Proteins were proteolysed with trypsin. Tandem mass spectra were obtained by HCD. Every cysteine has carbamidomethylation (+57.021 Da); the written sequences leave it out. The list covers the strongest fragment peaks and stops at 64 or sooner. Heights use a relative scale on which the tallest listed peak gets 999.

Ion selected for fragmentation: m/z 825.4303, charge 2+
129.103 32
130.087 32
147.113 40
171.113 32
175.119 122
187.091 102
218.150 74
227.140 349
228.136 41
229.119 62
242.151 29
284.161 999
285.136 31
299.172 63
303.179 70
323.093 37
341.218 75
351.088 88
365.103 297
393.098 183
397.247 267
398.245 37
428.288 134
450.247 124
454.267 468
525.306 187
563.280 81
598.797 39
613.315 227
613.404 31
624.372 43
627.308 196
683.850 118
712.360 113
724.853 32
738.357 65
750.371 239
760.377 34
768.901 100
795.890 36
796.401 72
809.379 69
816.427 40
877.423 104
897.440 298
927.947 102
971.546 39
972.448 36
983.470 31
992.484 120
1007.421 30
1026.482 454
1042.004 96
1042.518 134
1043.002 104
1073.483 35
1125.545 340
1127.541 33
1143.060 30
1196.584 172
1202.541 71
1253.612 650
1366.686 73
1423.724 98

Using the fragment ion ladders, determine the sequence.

With m/z 825.4303 and charge 2+, the precursor has a neutral mass of 1648.846 Da.

The y series is read from the C-terminus and starts from water plus a proton (19.018):
y1 175.119: +156.101 = R
y2 303.179: +128.060 = Q
y3 450.247: +147.068 = F
y4 613.315: +163.068 = Y
y5 750.371: +137.056 = H
y6 897.440: +147.069 = F
y7 1026.482: +129.042 = E
y8 1125.545: +99.063 = V
y9 1196.584: +71.039 = A
y10 1253.612: +57.028 = G
y11 1366.686: +113.074 = L/I
y12 1423.724: +57.038 = G
Last y ion to whole peptide (MH+): 226.13 = an unassigned stretch

Take a proton (1.007) as the start and read the b series from the N-terminus:
b 227.140: +226.133 = an unassigned stretch
b 284.161: +57.021 = G
b 397.247: +113.086 = L/I
b 454.267: +57.020 = G
b 525.306: +71.039 = A
b 624.372: +99.066 = V

That gives <gap 226.133>GLGAVEFHYFQR; these steps do not settle the rest. L stands for leucine or isoleucine, which have the same mass.

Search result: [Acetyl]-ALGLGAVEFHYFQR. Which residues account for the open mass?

Gap 226.133 -> [Acetyl]-AL (226.132)
The peptide's calculated mass is 1648.836 Da.

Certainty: very strong
Annotated peaks: 175.119 = y1 +R | 303.179 = y2 +Q | 450.247 = y3 +F | 613.315 = y4 +Y | 750.371 = y5 +H | 897.440 = y6 +F | 1026.482 = y7 +E | 1125.545 = y8 +V | 563.280 = y8 2+ | 1196.584 = y9 +A | 598.797 = y9 2+ | 1253.612 = y10 +G | 627.308 = y10 2+ | 1366.686 = y11 +L | 683.850 = y11 2+ | 1423.724 = y12 +G | 712.360 = y12 2+ | 768.901 = y13 2+ +L | 227.140 = b2 +[Acetyl]-AL | 284.161 = b3 +G | 397.247 = b4 +L | 454.267 = b5 +G | 525.306 = b6 +A | 624.372 = b7 +V | 816.427 = precursor-H2O 2+ | 171.113 = internal-LG | 228.136 = internal-GLG | 229.119 = internal-VE | 242.151 = internal-LGA | 285.136 = internal-FH | 299.172 = internal-GLGA | 341.218 = internal-LGLG